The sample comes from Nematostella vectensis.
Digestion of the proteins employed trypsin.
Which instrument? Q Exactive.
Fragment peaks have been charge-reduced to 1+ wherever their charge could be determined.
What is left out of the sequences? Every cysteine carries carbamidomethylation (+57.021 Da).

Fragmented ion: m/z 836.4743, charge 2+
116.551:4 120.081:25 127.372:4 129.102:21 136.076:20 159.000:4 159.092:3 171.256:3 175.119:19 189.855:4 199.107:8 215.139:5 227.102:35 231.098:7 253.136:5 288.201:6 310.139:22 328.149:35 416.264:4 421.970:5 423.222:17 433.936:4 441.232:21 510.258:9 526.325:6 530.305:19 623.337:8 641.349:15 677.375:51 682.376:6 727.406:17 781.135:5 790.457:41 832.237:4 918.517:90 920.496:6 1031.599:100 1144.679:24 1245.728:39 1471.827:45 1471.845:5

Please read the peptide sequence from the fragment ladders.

For the precursor at m/z 836.4743 in charge state 2+, the neutral mass is 1670.934 Da.

Stepping through the y ions from the C-terminus, beginning from water plus a proton (19.018):
y1 175.119: +156.101 = R
y2 288.201: +113.082 = L/I
y3 416.264: +128.063 = Q
y4 530.305: +114.041 = N
y5 677.375: +147.070 = F
y6 790.457: +113.082 = L/I
y7 918.517: +128.060 = Q
y8 1031.599: +113.082 = L/I
y9 1144.679: +113.080 = L/I
y10 1245.728: +101.049 = T
y12 1471.827: +226.099 = a gap that may be E + P (this step gives no order)
From the final y ion to the whole peptide (MH+): 200.11 = a gap that may be L/I + S, or T + V (this step gives no order)

The steps fix [gap 200.11][gap 226.099]TLLQLFNQLR, where a mass stands for residues that they leave open. Read L as L or I.

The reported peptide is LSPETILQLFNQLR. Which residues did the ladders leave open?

200.11 = LS (calculated 200.116)
226.099 = PE (calculated 226.095)
Whole peptide: calculated 1670.936 Da, measured 1670.934.

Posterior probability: 0.99
Fragment assignments:
y8 1031.599
y7 918.517
y5 677.375
y12 1471.827
y6 790.457
y10 1245.728
int. PE 227.102
int. PET 328.149
F immonium 120.081
y9 1144.679
int. PET-H2O 310.139
int. PETI 441.232
y1 175.119
y4 530.305
y12-H2O^2 727.406
b6 641.349
b5-H2O 510.258
int. PE-CO 199.107
b6-H2O 623.337
int. ET 231.098
int. PETILQ 682.376
y2 288.201
int. TI 215.139
y3 416.264